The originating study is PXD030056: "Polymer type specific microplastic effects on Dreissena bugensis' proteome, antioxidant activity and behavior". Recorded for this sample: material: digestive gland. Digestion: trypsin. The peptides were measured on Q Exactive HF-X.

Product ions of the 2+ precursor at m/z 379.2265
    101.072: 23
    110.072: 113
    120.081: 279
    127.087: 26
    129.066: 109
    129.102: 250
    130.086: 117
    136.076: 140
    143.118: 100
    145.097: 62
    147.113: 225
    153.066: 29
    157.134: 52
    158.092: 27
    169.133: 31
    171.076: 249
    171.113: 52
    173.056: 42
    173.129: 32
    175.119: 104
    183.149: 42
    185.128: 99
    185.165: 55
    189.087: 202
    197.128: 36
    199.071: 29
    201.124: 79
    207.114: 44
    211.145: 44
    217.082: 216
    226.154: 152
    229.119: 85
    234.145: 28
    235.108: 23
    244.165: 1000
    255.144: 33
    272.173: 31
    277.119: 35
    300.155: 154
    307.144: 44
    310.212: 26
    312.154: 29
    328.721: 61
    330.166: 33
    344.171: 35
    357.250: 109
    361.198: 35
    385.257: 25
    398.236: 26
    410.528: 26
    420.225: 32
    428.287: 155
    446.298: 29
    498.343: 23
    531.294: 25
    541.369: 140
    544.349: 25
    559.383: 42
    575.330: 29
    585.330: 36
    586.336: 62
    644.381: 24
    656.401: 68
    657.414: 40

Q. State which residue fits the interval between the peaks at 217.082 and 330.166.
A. The gap is 113.084, which matches leucine or isoleucine (L/I), residue mass 113.084.

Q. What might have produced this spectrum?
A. TDIALPK
Chance of being right: 0.95

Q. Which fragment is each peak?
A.
  244.165 y2+
  129.102 y1-H2O+
  147.113 y1+
  217.082 b2+
  189.087 a2+
  428.287 y4+
  300.155 int. DIA
  226.154 y2-H2O+
  541.369 y5+
  130.086 y1-NH3+
  357.250 y3+
  185.128 int. IA
  229.119 int. DI
  201.124 int. DI-CO
  656.401 y6+
  157.134 int. IA-CO
  211.145 int. LP
  183.149 int. LP-CO
  330.166 b3+
  199.071 b2-H2O+
  312.154 b3-H2O+

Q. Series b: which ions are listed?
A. b2 and b3.

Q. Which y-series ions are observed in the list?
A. y1, y2, y3, y4, y5 and y6.

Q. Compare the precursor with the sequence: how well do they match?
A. Error +0.4 ppm vs. calculated m/z 379.2264.